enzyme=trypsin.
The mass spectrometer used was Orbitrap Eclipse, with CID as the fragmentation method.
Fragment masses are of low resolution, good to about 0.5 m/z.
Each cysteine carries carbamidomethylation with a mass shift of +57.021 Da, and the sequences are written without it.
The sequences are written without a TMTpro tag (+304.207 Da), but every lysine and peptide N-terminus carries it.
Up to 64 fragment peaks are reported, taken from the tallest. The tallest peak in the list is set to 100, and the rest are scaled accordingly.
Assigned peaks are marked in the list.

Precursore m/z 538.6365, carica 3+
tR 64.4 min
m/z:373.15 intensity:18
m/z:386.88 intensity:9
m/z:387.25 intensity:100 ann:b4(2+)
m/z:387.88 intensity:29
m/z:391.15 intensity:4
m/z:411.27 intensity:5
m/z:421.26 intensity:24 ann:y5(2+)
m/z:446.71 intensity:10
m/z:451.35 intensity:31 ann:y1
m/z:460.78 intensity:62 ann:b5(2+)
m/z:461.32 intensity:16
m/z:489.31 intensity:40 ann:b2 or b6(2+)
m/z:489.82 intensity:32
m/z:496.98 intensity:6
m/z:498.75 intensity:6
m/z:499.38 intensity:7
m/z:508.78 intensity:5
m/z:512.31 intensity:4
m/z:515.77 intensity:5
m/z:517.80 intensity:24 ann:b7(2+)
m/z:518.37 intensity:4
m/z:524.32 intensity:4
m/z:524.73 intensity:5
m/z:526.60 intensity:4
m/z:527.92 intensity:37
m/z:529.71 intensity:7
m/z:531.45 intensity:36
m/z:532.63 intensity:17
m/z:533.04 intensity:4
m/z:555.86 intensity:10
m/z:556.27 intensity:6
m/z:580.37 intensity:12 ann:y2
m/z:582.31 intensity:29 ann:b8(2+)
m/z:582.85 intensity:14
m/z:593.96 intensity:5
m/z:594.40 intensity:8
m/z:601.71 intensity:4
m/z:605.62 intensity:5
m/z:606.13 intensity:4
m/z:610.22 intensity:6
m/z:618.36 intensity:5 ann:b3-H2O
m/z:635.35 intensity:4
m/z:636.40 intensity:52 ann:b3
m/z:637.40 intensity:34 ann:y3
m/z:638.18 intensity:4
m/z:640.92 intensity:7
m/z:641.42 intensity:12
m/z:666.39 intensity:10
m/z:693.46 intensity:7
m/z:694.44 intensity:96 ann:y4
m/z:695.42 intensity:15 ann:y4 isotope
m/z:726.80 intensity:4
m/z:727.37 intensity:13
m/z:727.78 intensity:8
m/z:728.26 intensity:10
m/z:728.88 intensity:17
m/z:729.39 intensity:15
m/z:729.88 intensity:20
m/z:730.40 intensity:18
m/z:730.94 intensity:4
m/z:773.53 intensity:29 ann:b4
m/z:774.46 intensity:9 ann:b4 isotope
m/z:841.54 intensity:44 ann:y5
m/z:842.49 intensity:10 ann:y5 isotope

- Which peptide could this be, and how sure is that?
  1. PSFHFGGEK 0.99

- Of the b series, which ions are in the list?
  b3, b4, b5, b7 and b8.